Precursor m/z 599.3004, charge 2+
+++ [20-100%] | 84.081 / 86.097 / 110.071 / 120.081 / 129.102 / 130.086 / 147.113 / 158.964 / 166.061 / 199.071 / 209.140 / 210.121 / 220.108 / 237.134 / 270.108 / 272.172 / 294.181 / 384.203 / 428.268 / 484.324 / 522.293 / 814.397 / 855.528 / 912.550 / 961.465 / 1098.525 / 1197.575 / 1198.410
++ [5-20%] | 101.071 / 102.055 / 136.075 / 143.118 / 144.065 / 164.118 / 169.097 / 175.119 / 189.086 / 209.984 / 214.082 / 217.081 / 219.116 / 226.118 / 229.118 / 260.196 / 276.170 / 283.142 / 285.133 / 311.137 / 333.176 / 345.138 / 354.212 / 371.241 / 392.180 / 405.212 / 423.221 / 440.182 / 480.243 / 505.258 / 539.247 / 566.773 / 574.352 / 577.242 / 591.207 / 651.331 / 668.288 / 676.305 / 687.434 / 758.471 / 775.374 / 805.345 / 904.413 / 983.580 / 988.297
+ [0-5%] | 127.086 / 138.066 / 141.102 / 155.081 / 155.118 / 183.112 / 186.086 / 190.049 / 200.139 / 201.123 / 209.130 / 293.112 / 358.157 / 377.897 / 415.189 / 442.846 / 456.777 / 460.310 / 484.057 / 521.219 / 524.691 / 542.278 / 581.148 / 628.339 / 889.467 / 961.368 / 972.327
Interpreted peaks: y1+ +K = 147.113; y2+ +F = 294.181; y3+ +E = 423.221; y4+ +V = 522.293; y5+ +E = 651.331; y6+ +Y = 814.397; y7+ +F = 961.465; y8+ +H = 1098.525; b2+ +VH = 237.134; b3+ +F = 384.203; b5+ +YE = 676.305; b6+ +V = 775.374; b7+ +E = 904.413; y1-H2O+ = 129.102; y1-NH3+ = 130.086; y2-H2O+ = 276.170; y3-H2O+ = 405.212; a2+ = 209.140; int. EV-CO = 201.123; int. EV = 229.118; int. FY-CO = 283.142; int. HF = 285.133; int. YE = 293.112; int. FY = 311.137; int. EVE = 358.157; int. YEV = 392.180; int. FYE = 440.182; int. YEVE = 521.219; int. FYEV = 539.247; int. HFYE = 577.242; imm(K-NH3) = 84.081; imm(E) = 102.055; imm(H) = 110.071; imm(F) = 120.081; imm(Y) = 136.075
Proposed sequence: VHFYEVEFK
Estimated confidence: 0.99
Modifications: none
Chemical formula: C59H80N12O15
Mass error: -0.3 ppm
Bonds covered: 8 of 8
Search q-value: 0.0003
Source protein: Uncharacterized protein (NCAV_1182, A0A2K5ARW3)
Residues: 7-15
Taxon: Candidatus Nitrosocaldus
Residues whose order the peaks leave open: none

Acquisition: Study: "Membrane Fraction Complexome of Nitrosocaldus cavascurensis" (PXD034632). Sample species: Candidatus Nitrosocaldus cavascurensis. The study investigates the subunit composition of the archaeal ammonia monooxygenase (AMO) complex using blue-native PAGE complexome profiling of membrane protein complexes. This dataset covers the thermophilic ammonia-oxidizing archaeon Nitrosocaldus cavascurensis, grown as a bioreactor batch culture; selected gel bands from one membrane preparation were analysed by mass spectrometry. The sample: material: cell membrane fraction; medium: freshwater medium with 1 mM ammonium chloride and 1 mM pyruvate; setting: bioreactor batch culture at 68 °C, pH 7.0; extract: n-dodecyl-beta-D-maltoside solubilized membrane proteins, blue-native PAGE gel bands. Cleavage enzyme: trypsin. The mass spectrometer used for acquisition was Q Exactive HF. These are deconvoluted peaks, so an ion of higher charge, the precursor included, can appear at its 1+ m/z.